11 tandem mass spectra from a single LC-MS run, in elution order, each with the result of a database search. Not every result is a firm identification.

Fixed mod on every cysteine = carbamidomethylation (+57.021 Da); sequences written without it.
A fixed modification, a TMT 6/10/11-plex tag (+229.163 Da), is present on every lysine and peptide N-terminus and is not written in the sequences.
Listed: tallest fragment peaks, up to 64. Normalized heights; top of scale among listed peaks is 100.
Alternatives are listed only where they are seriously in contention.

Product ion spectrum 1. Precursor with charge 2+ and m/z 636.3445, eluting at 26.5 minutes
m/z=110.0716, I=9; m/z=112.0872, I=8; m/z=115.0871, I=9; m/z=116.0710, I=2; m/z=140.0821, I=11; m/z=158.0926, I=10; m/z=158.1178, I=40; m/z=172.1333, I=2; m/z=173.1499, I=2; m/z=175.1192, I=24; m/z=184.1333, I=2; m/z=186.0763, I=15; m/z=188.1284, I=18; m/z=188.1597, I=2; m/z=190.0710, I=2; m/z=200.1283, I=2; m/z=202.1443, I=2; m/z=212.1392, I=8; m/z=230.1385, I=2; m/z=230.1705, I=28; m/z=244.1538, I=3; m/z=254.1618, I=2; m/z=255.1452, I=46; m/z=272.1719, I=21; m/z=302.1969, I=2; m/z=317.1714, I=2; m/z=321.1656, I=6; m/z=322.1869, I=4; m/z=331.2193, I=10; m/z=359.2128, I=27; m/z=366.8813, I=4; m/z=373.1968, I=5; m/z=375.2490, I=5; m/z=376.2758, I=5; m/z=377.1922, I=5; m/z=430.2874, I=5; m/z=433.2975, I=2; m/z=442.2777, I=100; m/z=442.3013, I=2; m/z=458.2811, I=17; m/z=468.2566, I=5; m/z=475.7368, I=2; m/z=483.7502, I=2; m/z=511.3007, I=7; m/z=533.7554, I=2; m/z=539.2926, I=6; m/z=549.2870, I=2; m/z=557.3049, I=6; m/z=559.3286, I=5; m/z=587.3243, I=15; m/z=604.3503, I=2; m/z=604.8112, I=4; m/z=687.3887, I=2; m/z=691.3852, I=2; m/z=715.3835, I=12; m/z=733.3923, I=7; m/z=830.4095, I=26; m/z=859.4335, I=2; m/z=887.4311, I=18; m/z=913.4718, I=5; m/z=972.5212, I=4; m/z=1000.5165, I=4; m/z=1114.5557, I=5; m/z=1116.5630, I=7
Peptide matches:
#1 EVEQN(deam)GIPR: 99%
Monoisotopic mass: 1270.6720 Da
Share of listed intensity explained: 64%
Bonds covered: 8 of 8
Order not shown by the fragments: none
Peak labels: y4 442.2777, y2-NH3 255.1452, intact tag 230.1705, b1 359.2128, b5 830.4095, y1 175.1192, y2 272.1719, b6 887.4311, b2 458.2811, b3 587.3243, b4 715.3835, a1 331.2193, y1-NH3 158.0926, imm. R-NH3 112.0872, y5 557.3049, a2 430.2874, y8 913.4718, a3 559.3286, b7 1000.5165, a7 972.5212, y2-H2O 254.1618, a4 687.3887, a6 859.4335

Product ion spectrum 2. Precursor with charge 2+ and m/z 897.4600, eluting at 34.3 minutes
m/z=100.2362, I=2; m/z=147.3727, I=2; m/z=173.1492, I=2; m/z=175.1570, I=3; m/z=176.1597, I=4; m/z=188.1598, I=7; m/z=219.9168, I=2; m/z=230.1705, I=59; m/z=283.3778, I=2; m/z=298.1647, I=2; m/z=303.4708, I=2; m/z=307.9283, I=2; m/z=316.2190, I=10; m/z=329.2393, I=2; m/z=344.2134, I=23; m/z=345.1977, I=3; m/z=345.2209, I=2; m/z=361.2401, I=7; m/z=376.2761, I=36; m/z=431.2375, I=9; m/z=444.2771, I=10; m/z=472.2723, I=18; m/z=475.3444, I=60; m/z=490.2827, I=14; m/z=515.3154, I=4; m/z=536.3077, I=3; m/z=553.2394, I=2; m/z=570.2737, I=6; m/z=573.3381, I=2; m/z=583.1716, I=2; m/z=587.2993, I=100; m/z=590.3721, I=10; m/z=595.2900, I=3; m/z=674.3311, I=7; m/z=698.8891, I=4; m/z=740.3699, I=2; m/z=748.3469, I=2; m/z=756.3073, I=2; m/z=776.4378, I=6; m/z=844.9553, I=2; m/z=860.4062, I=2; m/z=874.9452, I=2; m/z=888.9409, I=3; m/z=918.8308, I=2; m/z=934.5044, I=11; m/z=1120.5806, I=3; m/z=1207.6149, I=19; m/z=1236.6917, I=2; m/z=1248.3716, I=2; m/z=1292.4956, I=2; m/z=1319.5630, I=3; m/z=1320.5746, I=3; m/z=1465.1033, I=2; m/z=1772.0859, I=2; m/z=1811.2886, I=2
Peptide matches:
#1 NQN(deam)SWGTGEDVK: 99%
Monoisotopic mass: 1792.8997 Da
Share of listed intensity explained: 78%
Bonds covered: 9 of 11
Order not shown by the fragments: G6-T7, G8-E9
Peak labels: b3 587.2993, y2 475.3444, intact tag 230.1705, y1 376.2761, b1 344.2134, y9 1207.6149, b2 472.2723, y7 934.5044, y3 590.3721, a2 444.2771, a1 316.2190, b4 674.3311, y5 776.4378, b3-NH3 570.2737, precursor-NH3^2 888.9409, b10 isotope 1320.5746, y8 1120.5806, b10 1319.5630, b5 860.4062

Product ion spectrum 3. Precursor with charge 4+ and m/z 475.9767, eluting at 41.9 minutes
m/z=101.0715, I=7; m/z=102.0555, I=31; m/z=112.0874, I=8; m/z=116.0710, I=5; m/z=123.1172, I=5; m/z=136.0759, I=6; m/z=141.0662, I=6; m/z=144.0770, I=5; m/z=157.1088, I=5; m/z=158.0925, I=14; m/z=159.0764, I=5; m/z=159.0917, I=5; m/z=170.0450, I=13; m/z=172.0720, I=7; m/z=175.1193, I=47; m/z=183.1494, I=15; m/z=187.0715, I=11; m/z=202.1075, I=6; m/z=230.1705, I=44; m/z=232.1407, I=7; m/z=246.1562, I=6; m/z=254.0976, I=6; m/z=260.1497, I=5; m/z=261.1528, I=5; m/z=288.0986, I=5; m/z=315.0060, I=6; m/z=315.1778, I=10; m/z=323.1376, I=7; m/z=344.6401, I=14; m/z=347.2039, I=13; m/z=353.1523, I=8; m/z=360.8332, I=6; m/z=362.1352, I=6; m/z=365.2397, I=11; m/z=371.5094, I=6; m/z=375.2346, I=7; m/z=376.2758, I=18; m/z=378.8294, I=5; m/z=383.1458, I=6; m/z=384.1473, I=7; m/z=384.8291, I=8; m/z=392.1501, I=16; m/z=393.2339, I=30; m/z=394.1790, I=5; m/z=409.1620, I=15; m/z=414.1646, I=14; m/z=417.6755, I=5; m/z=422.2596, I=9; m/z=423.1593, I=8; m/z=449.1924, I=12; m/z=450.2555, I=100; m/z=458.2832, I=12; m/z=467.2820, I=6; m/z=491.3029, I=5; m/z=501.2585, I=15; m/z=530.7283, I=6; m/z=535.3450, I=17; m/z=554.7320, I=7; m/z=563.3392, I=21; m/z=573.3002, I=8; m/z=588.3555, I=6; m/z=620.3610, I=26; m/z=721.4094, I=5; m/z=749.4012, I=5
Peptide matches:
#1 YGIGEPLDSEPETAR with a calcium ion in place of two protons (+37.947 Da) (unlocalised): 90%
Peak labels: b2 450.2555, y1 175.1193, intact tag 230.1705, imm. E 102.0555, b1 393.2339, b4 620.3610, b3 563.3392, a3 535.3450, y7^2 414.1646, y1-NH3 158.0925, y3 347.2039, int. GE 187.0715, a1 365.2397, a2 422.2596, y5 573.3002, imm. R-NH3 112.0874, imm. Y 136.0759, y2 246.1562, y6-NH3^2 362.1352, int. GE-CO 159.0764, b5 749.4012, a5 721.4094, y1-H2O 157.1088

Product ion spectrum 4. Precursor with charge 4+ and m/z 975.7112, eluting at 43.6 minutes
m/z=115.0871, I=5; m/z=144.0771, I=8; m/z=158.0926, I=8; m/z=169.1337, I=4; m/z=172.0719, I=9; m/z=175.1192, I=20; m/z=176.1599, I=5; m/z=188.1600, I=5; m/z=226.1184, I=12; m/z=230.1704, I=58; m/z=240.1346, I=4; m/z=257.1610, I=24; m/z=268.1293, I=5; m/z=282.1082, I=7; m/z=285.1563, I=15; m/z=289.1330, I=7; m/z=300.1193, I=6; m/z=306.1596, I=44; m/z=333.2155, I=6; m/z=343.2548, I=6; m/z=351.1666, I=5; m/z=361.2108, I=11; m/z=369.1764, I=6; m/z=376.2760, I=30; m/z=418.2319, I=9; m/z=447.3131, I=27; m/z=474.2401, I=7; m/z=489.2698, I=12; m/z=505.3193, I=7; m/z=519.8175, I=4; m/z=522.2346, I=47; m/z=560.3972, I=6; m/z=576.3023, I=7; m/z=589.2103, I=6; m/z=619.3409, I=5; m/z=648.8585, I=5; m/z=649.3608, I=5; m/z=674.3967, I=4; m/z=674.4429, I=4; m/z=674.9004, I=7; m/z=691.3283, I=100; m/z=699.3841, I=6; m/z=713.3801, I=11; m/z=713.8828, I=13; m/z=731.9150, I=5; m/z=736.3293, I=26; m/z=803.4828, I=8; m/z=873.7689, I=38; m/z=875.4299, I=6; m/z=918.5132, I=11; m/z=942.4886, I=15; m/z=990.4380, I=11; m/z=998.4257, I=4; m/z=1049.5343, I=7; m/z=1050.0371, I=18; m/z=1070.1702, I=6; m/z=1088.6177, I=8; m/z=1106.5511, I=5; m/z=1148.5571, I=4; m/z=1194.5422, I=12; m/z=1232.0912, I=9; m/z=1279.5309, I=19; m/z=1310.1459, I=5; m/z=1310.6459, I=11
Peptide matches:
#1 MGASDPSDSSDPQVAKEREEEPVFDVDSEMR isolated at M+2: 90%
Monoisotopic mass: 3896.8086 Da
Share of listed intensity explained: 58%
Bonds covered: 13 of 30
Order not shown by the fragments: P6-D8, S9-D11, P12-E21, P22-V23, F24-D25, V26-D27, S28-E29
Peak labels: b5 691.3283, intact tag 230.1704, y4 522.2346, y2 306.1596, y20^3 873.7689, y6 736.3293, y1 175.1192, b11 1279.5309, b3 489.2698, y10 1194.5422, int. PQ 226.1184, b8 990.4380, y20^2 isotope 1310.6459, b1 361.2108, b2 418.2319, y1-NH3 158.0926, int. SDP-H2O 282.1082, y2-NH3 289.1330, b4 576.3023, a1 333.2155, int. SDP 300.1193, int. PSDSSD 589.2103, y20^2 1310.1459, y8 998.4257

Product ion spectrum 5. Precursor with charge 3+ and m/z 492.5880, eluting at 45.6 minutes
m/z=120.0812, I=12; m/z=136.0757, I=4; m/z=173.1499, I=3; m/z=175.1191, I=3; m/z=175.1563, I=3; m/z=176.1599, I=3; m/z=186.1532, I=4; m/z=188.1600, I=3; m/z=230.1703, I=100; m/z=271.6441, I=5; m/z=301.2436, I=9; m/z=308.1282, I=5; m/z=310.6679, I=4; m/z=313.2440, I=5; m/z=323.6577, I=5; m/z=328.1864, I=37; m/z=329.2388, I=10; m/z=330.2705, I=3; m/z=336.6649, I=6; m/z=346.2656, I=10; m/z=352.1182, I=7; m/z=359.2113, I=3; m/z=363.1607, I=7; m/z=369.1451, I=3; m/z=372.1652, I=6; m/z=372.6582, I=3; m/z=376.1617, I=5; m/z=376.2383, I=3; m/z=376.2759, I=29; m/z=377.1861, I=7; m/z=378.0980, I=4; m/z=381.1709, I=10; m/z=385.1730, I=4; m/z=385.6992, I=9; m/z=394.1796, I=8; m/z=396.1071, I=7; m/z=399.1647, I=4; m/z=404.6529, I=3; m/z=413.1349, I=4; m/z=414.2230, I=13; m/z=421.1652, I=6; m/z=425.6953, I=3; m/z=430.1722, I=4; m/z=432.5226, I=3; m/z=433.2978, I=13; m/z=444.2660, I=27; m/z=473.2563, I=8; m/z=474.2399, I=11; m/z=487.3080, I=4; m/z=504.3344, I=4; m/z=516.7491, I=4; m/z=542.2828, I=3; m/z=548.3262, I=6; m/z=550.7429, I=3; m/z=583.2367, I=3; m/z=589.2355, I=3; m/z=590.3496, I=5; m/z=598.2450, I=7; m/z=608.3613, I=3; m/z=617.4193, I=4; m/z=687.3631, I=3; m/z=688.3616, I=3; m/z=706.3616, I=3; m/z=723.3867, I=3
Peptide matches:
#1 VDFDDIQK + a calcium ion in place of two protons (+37.947 Da) (site open): 90%
Peak labels: intact tag 230.1703, y1 376.2759, b2 444.2660, imm. F 120.0812, b1 329.2388, y4^2 385.6992, a1 301.2436, y4-NH3^2 377.1861, y3 617.4193, y6^2 516.7491, y2-NH3 487.3080, y2 504.3344, b4 706.3616

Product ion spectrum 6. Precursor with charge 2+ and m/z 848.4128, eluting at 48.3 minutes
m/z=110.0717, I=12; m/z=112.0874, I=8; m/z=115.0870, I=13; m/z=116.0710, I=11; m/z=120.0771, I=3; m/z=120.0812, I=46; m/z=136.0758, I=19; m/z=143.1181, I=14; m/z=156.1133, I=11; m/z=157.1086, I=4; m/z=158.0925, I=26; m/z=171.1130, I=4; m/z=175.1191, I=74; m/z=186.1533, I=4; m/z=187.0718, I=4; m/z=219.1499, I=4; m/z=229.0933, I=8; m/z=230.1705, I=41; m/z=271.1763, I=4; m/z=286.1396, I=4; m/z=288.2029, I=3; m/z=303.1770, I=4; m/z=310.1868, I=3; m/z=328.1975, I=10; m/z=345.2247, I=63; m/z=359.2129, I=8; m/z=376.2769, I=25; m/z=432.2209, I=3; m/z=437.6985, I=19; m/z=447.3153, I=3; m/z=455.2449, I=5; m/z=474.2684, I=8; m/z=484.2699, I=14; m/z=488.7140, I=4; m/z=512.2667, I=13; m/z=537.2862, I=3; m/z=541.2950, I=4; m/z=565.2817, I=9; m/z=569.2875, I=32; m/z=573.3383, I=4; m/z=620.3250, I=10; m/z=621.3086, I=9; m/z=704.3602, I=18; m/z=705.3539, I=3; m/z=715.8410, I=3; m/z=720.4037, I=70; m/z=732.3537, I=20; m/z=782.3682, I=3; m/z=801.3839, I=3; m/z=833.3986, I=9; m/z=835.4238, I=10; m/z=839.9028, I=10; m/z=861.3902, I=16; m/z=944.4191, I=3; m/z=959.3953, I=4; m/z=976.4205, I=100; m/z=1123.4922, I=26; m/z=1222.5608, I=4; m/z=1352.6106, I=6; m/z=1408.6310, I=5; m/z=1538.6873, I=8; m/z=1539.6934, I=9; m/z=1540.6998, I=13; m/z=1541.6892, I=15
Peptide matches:
#1 D(-h2o)QGGYEDFVEGLR: 90%
Monoisotopic mass: 1694.8103 Da
Share of listed intensity explained: 75%
Bonds covered: 11 of 12
Order not shown by the fragments: D1-Q2
Peak labels: b7 976.4205, y1 175.1191, y6 720.4037, y3 345.2247, imm. F 120.0812, intact tag 230.1705, b4 569.2875, y1-NH3 158.0925, b8 1123.4922, b5 732.3537, imm. Y 136.0758, a5 704.3602, b6 861.3902, int. GL-CO 143.1181, a3 484.2699, b3 512.2667, y7 835.4238, precursor-NH3^2 839.9028, y3-NH3 328.1975, a6 833.3986, y4 474.2684, imm. R-NH3 112.0874, y12-NH3 1352.6106, b11 1408.6310, b2 455.2449, y2-NH3 271.1763, y1-H2O 157.1086, a4 541.2950, int. EG 187.0718, y5 573.3383, b7-NH3 959.3953, int. VEG 286.1396, b9 1222.5608, int. GL 171.1130, y2 288.2029

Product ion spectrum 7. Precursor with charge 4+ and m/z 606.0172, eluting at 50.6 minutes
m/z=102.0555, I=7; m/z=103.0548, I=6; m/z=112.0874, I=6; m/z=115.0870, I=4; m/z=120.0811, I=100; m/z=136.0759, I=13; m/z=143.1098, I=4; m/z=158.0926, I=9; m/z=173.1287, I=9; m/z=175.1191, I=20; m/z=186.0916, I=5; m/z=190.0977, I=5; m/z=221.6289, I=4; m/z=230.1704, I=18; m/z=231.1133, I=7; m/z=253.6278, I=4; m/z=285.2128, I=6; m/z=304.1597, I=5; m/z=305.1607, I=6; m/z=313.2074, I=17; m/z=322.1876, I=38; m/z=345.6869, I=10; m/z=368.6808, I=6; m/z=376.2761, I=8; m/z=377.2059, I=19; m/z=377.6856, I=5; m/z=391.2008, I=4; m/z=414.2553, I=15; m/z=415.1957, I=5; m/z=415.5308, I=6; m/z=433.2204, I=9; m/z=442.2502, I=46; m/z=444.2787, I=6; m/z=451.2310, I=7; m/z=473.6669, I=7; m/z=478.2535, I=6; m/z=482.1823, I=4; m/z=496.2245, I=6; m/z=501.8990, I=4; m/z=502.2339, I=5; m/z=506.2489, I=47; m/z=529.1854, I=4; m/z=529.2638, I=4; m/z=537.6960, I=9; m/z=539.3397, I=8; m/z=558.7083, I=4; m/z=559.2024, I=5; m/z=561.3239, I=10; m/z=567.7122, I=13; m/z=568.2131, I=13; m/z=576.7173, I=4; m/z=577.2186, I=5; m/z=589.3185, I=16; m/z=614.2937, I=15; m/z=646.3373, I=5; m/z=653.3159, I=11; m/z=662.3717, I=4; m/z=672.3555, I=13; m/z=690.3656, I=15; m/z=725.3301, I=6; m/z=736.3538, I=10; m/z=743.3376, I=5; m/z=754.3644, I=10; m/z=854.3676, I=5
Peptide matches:
#1 M(ox)EFTVTSLDENQEYEFR with a calcium ion in place of two protons (+37.947 Da) (unlocalised): 90%
Peak labels: imm. F 120.0811, b2 506.2489, b2-CH4SO 442.2502, y2 322.1876, y1 175.1191, b1 377.2059, intact tag 230.1704, b3-CH4SO 589.3185, b4-CH4SO 690.3656, y4 614.2937, imm. Y 136.0759, y8-H2O^2 isotope 568.2131, y8-H2O^2 567.7122, b3 653.3159, b4 754.3644, b4-H2O 736.3538, y1-NH3 158.0926, y3-H2O 433.2204, imm. E 102.0555, y3 451.2310, y5-H2O 725.3301, a2 478.2535, y2-NH3 305.1607, imm. R-NH3 112.0874, y5 743.3376, y6-NH3 854.3676, y8^2 isotope 577.2186, y8^2 576.7173

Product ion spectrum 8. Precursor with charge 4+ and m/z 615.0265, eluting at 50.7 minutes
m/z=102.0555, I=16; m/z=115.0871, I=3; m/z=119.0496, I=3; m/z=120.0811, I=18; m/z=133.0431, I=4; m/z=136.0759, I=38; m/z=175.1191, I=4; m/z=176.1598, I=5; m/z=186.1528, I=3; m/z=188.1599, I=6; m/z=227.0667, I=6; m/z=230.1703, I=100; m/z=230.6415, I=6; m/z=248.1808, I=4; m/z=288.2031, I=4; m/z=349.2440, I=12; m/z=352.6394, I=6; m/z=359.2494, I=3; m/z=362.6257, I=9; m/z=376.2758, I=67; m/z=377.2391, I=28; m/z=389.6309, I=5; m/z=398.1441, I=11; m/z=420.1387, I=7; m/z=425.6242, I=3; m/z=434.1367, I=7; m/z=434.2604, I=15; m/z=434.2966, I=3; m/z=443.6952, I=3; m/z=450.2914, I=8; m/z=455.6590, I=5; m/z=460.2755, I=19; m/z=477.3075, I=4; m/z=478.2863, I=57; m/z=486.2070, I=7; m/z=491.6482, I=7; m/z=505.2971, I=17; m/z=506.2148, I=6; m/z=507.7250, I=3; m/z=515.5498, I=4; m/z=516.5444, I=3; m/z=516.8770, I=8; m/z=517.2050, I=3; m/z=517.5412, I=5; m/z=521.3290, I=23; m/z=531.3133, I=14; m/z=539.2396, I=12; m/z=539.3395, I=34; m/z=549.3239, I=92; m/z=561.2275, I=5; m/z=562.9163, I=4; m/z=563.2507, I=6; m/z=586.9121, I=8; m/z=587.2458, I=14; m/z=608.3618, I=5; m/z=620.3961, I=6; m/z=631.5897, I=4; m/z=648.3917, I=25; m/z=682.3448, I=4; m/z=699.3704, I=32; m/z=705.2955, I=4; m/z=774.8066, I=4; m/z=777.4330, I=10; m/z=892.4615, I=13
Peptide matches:
#1 FTAVEDQYYCVDCYK + a calcium ion in place of two protons (+37.947 Da) (site open): 90%
Peak labels: intact tag 230.1703, b3 549.3239, y1 376.2758, b2 478.2863, imm. Y 136.0759, y2 539.3395, y3 699.3704, b1 377.2391, b4 648.3917, a3 521.3290, b2-H2O 460.2755, imm. F 120.0811, imm. E 102.0555, b3-H2O 531.3133, b6 892.4615, a1 349.2440, b5 777.4330, a2 450.2914, a4 620.3961, imm. C(cam) 133.0431, y3-NH3 682.3448, y9-NH3^2 774.8066, y1-NH3 359.2494

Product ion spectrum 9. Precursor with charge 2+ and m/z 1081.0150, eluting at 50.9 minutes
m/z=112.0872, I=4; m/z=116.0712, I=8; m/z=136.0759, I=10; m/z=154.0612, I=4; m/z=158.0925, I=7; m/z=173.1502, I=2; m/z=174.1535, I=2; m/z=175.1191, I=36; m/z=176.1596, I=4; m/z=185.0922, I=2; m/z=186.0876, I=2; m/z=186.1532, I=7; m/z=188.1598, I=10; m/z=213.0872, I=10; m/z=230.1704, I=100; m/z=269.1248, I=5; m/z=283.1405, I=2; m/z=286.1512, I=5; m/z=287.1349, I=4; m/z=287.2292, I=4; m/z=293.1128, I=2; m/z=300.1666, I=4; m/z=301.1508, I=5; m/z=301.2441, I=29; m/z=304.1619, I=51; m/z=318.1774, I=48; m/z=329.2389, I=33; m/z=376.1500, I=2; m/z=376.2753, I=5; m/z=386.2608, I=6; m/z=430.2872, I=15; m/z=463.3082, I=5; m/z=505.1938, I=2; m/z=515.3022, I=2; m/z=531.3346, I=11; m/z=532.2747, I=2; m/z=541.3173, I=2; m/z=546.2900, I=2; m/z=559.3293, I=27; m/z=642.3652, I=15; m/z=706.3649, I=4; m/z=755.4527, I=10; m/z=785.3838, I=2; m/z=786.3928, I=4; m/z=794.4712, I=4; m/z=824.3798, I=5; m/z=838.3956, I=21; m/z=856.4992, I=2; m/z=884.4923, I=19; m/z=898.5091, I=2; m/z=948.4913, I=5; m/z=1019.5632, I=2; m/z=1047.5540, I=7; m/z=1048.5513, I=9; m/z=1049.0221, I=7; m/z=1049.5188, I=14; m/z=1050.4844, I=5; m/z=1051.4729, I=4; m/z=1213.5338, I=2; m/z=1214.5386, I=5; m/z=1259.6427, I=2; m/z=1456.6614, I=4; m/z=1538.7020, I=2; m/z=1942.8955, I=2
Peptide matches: not identified

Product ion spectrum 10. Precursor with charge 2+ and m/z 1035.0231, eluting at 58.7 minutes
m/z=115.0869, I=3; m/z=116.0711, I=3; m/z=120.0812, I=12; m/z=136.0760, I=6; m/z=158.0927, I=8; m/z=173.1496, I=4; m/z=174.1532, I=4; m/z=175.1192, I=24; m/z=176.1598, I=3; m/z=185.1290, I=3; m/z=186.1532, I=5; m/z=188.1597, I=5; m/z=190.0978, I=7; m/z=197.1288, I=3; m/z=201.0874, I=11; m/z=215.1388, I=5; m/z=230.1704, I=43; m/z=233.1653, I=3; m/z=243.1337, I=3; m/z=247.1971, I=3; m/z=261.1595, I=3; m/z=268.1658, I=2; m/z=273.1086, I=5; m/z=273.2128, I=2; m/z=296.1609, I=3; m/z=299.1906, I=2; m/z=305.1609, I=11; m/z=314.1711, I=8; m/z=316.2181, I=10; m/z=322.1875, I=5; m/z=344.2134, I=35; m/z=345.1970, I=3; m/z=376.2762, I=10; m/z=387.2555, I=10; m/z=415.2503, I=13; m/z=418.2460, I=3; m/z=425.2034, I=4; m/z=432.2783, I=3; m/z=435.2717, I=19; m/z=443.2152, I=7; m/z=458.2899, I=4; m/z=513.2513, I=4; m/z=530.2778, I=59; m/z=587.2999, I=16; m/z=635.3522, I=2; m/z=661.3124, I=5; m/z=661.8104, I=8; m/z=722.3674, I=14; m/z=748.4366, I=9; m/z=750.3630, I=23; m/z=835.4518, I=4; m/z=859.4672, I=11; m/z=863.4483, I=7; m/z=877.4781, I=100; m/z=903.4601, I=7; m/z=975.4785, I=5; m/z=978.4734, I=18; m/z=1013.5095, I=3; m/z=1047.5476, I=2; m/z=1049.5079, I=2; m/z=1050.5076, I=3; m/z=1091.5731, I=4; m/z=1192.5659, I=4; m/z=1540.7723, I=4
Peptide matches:
#1 NADGYIDAE(me)ELAEIFR: 90%
Monoisotopic mass: 2068.0316 Da
Share of listed intensity explained: 83%
Bonds covered: 14 of 15
Order not shown by the fragments: A12-E13
Peak labels: y7 877.4781, b3 530.2778, intact tag 230.1704, b1 344.2134, y1 175.1192, b5 750.3630, y3 435.2717, b7 978.4734, b4 587.2999, a5 722.3674, b2 415.2503, imm. F 120.0812, int. AE 201.0874, y7-H2O 859.4672, y2-NH3 305.1609, a1 316.2181, a2 387.2555, y6 748.4366, y1-NH3 158.0927, int. ELA 314.1711, b6 863.4483, int. IDAE(me) 443.2152, imm. Y 136.0760, int. EL-CO 215.1388, int. E(me)E 273.1086, y2 322.1875, b3-NH3 513.2513, b9 1192.5659, y9 1091.5731, a6 835.4518, int. EL 243.1337, int. ELA-H2O 296.1609, y3-NH3 418.2460, int. IF 261.1595, int. IF-CO 233.1653, int. LA 185.1290, b8 1049.5079, y5 635.3522

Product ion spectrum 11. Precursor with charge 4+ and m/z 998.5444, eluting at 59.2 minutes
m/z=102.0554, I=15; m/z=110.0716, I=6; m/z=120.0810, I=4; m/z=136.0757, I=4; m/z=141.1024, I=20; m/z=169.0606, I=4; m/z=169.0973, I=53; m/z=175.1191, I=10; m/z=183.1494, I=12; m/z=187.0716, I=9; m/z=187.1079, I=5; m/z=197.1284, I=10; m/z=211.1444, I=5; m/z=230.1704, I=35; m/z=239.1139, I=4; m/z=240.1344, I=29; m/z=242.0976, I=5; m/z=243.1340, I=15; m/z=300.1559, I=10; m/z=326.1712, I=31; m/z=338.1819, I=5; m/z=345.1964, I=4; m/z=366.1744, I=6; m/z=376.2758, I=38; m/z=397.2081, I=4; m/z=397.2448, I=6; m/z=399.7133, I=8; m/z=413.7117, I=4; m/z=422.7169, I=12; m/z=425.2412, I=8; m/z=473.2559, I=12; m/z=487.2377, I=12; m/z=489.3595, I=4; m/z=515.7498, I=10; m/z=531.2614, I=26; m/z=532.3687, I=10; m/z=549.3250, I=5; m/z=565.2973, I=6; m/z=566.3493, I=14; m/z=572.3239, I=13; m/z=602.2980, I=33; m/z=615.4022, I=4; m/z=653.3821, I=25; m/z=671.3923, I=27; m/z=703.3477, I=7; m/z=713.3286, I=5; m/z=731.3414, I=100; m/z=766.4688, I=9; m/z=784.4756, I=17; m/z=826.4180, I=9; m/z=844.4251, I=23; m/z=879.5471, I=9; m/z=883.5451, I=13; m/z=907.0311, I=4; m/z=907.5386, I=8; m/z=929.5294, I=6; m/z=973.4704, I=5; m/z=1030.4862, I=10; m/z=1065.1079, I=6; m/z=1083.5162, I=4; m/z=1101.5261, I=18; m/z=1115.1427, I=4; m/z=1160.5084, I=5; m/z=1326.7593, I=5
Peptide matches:
#1 DADAEIEGAPAAPLDVVSLDANKDYIIISW(kyn)K: 40%
Peak labels: b5 731.3414, int. AP 169.0973, y1 376.2758, intact tag 230.1704, b4 602.2980, int. PLD 326.1712, int. APA 240.1344, b3 531.2614, y3 653.3821, b6 844.4251, int. AP-CO 141.1024, b9 1101.5261, imm. E 102.0554, int. EI 243.1340, y2 566.3493, int. PL-CO 183.1494, int. IEG 300.1559, b8 1030.4862, b6-H2O 826.4180, int. AD 187.0716, y4 766.4688, y5 879.5471, int. PLDV 425.2412, y11^2 isotope 907.5386, a5 703.3477, int. PAAPLD 565.2973, int. PL 211.1444, int. VS 187.1079, y2-NH3 549.3250, b7 973.4704, b5-H2O 713.3286, int. APLD 397.2081, y11^2 907.0311, b1 345.1964, imm. Y 136.0757, b9-H2O 1083.5162

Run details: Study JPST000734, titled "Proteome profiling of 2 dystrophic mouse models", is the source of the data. The sample originates from Mus musculus. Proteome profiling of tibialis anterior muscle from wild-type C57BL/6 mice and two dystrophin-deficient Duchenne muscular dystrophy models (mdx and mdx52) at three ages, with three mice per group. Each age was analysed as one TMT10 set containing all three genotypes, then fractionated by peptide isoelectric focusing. The sample: strain: C57BL/6 background; material: tibialis anterior muscle; health: mixed: healthy and Duchenne muscular dystrophy models; time: 80 weeks of age; multiplexed genotypes: wild type, mdx, mdx52 (3 mice each); fraction: IEF fraction 08. Digestion enzyme: trypsin. The measurements used Q Exactive as the mass spectrometer and HCD for fragmentation.